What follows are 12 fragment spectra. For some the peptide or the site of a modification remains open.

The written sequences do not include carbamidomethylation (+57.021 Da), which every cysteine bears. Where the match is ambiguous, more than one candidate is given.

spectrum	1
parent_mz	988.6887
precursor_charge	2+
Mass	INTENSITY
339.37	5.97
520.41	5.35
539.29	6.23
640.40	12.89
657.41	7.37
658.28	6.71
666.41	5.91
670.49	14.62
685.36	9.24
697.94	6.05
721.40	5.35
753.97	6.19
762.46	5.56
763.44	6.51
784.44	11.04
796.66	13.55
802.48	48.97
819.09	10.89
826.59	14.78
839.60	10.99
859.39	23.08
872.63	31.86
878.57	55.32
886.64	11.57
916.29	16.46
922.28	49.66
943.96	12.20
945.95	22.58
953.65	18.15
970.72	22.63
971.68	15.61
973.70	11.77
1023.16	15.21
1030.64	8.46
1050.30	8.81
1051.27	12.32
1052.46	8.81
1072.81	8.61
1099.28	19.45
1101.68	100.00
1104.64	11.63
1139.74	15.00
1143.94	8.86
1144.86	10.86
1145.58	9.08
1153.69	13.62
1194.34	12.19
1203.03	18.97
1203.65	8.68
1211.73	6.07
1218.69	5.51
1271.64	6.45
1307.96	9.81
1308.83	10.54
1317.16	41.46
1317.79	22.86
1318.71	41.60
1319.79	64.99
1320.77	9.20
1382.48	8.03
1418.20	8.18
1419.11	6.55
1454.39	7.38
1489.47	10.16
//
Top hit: unassigned

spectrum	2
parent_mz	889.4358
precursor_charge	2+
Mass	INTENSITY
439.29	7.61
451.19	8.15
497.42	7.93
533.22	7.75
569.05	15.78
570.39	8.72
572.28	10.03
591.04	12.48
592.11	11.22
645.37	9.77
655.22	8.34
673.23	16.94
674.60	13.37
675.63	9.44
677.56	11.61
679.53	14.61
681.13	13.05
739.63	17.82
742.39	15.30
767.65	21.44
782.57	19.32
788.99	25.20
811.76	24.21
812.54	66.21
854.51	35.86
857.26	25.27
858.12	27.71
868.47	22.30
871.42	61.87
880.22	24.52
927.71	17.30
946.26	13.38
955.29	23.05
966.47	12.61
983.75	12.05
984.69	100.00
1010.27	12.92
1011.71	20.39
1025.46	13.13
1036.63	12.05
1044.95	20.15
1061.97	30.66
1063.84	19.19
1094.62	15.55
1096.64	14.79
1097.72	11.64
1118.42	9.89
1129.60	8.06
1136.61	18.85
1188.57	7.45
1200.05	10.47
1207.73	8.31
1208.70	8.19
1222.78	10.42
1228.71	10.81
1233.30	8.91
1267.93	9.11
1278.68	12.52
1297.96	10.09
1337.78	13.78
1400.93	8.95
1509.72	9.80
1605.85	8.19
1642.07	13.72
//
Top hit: no confident match

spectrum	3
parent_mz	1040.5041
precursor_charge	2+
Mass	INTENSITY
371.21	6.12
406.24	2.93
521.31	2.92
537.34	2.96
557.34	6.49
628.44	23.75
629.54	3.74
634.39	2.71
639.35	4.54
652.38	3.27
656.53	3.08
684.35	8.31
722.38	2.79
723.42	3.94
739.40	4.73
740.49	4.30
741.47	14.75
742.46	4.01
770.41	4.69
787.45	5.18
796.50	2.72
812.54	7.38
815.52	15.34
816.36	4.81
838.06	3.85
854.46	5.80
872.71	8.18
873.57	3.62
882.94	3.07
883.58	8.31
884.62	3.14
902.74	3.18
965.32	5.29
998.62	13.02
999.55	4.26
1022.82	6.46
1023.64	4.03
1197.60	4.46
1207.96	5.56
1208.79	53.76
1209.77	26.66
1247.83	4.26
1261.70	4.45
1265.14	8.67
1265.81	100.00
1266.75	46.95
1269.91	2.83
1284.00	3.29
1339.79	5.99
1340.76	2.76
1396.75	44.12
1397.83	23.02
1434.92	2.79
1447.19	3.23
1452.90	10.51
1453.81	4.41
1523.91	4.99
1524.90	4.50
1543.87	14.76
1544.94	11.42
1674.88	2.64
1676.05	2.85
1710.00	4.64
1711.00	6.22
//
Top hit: unassigned

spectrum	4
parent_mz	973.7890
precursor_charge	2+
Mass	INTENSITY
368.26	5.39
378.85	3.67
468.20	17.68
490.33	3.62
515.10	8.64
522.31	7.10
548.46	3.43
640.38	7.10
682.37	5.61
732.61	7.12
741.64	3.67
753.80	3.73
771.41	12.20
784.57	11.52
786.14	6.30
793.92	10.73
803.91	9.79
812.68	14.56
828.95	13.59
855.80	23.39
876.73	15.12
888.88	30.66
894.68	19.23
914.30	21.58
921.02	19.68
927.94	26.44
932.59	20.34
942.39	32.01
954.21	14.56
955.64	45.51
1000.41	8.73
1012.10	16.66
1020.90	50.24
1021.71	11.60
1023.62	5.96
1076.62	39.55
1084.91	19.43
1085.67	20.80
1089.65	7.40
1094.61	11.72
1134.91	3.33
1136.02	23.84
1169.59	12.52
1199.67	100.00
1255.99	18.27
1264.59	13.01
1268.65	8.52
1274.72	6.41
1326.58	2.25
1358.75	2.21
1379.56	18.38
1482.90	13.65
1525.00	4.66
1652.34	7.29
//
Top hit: none found

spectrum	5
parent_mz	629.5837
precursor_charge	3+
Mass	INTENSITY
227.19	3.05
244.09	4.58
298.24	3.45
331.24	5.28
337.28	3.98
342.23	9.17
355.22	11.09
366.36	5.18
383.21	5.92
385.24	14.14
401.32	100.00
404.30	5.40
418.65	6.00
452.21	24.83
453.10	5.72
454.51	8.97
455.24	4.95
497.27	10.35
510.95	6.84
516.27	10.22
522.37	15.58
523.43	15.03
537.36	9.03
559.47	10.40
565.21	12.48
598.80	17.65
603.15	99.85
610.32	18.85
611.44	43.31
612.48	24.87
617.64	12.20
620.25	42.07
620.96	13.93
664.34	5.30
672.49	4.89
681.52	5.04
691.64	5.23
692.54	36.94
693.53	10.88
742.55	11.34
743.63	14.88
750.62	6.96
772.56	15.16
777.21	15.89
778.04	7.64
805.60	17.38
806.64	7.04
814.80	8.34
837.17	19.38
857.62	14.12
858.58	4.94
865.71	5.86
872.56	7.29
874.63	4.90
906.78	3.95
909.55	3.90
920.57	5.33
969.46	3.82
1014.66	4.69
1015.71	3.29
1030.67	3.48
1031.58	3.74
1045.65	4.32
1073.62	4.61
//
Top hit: unknown

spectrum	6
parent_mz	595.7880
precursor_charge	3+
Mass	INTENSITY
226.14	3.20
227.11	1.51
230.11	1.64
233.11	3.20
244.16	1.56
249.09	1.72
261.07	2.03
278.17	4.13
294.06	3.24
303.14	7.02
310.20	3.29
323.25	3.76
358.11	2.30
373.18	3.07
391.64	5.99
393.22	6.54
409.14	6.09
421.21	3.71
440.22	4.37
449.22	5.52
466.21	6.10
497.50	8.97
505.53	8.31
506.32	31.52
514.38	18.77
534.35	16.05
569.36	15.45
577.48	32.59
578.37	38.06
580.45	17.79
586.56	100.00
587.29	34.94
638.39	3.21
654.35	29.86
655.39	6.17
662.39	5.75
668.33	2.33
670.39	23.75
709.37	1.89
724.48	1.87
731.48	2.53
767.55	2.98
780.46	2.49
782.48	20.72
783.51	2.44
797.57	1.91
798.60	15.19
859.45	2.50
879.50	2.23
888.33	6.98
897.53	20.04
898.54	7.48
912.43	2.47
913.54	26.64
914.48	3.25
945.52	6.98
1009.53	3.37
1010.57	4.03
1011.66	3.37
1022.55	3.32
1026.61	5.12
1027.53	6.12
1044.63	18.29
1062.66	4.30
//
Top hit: unassigned

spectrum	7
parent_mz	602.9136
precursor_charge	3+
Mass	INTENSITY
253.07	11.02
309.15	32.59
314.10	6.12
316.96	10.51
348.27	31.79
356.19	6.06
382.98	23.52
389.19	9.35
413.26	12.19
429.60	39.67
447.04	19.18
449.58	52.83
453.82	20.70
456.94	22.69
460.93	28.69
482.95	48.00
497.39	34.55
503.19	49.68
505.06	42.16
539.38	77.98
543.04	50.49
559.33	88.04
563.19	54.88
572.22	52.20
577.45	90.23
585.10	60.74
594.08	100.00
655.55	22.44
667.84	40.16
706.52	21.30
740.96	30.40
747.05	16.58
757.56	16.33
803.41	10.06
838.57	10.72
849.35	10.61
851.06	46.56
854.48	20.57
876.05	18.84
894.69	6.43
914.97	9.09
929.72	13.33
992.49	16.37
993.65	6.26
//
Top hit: no reliable match

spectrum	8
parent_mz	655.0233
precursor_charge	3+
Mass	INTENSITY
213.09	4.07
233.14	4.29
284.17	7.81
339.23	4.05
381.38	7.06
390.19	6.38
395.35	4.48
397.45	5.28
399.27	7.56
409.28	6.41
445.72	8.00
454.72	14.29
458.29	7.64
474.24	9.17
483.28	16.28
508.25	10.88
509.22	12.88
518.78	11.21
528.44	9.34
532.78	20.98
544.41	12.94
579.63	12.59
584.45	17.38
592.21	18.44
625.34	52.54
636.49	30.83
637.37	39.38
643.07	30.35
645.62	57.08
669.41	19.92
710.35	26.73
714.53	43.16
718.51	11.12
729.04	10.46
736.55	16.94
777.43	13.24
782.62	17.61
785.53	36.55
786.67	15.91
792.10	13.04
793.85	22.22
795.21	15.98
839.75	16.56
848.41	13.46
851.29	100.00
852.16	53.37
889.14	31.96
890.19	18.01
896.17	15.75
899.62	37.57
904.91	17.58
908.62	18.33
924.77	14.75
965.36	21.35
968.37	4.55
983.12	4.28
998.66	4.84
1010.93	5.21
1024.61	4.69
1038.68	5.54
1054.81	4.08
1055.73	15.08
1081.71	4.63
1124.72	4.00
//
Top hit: no reliable match

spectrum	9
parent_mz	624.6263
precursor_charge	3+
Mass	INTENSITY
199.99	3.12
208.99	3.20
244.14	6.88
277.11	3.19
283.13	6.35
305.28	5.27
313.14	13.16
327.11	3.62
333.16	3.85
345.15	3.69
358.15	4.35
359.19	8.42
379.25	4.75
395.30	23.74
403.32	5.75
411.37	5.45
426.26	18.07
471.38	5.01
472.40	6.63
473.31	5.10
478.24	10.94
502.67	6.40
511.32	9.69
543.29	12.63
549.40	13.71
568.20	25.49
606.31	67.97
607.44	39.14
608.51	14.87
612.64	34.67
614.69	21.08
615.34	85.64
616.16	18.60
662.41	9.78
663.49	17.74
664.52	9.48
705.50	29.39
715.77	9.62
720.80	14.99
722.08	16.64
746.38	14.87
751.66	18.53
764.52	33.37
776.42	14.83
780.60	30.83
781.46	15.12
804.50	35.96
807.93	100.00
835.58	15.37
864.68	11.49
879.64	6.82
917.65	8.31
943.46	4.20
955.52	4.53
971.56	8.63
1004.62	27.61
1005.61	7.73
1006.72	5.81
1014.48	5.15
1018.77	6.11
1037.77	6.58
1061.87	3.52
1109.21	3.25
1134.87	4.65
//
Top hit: SGLSSDLKEEWDQYSK
Confidence in the match: medium
Matched peaks: b4-H2O = 327.11, b4 = 345.15, y3-H2O = 379.25, y7(2+) = 478.24, y10(2+) = 663.49, y11(2+) = 720.80, y12(2+) = 764.52, y13(2+) = 807.93, y14(2+) = 864.68, b9 = 917.65, y7 = 955.52

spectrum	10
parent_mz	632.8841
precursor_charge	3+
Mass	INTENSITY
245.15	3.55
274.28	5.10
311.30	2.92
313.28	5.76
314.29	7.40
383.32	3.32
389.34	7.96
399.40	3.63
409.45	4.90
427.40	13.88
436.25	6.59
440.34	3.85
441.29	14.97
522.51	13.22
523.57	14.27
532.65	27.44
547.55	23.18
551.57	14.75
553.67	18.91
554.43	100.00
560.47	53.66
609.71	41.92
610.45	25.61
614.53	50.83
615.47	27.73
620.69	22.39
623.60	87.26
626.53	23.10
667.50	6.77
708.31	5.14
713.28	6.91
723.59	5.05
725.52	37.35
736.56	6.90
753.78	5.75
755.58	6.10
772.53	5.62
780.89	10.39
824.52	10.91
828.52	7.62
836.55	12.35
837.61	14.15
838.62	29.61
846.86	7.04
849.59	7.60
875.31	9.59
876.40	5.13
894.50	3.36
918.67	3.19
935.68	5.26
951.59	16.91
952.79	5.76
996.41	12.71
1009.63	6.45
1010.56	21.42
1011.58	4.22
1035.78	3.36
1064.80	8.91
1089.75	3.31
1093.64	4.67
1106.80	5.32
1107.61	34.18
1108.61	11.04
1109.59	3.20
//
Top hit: unidentified

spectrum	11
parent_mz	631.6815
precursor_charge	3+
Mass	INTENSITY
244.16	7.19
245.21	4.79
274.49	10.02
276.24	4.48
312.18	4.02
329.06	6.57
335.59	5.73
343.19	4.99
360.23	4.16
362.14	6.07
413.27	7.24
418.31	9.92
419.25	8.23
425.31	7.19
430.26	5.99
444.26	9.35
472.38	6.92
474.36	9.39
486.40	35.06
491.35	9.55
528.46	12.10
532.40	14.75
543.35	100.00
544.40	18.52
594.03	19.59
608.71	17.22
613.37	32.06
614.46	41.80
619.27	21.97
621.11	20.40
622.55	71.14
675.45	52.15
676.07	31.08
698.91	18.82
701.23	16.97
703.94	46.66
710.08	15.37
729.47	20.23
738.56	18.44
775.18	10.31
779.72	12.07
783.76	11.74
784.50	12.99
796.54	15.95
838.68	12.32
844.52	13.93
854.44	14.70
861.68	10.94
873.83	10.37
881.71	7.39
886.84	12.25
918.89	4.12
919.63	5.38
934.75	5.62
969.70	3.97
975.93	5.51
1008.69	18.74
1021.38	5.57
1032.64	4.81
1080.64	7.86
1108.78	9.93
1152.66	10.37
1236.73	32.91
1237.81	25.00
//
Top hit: unidentified

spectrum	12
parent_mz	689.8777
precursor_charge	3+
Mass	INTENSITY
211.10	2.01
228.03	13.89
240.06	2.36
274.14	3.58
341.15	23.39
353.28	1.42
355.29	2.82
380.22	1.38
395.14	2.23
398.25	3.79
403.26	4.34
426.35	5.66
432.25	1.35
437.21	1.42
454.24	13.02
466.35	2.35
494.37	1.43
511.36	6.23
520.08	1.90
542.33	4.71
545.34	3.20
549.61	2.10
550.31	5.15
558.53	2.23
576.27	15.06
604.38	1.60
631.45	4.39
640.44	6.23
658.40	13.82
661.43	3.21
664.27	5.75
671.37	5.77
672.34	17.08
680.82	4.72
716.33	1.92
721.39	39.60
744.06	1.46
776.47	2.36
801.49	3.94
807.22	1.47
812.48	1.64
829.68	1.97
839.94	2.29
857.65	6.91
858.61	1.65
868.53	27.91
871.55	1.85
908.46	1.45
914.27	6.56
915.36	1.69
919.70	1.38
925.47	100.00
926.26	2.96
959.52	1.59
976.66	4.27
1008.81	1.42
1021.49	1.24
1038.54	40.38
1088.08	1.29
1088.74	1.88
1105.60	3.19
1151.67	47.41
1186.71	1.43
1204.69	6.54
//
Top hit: no confident match

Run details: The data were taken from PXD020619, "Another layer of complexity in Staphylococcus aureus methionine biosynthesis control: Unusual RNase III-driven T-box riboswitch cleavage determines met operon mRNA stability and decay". The origin of the sample is Staphylococcus aureus subsp. aureus str. Newman. Proteolysis: trypsin. The fragment scans are low resolution (about ±0.5 m/z).